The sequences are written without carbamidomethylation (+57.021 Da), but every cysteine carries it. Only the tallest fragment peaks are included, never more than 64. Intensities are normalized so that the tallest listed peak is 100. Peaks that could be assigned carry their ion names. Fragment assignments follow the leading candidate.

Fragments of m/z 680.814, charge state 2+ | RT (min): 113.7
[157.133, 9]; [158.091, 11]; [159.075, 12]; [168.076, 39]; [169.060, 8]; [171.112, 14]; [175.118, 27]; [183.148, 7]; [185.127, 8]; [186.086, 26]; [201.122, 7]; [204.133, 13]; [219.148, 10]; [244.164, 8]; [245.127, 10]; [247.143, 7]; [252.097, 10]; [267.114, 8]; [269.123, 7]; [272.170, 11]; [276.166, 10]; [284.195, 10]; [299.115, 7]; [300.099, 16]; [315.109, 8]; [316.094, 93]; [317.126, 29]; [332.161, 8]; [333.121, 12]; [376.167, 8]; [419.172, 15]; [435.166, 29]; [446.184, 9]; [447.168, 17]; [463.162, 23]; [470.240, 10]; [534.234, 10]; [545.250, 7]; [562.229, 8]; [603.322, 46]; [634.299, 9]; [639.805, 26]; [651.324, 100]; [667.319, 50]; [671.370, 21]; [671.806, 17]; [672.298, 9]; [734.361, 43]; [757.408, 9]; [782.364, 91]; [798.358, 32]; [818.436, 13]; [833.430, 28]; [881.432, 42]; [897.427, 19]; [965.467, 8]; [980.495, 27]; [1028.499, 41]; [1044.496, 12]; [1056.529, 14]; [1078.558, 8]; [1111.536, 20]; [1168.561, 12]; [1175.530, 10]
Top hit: unassigned

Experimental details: The protease here was trypsin. The instrument was Q Exactive.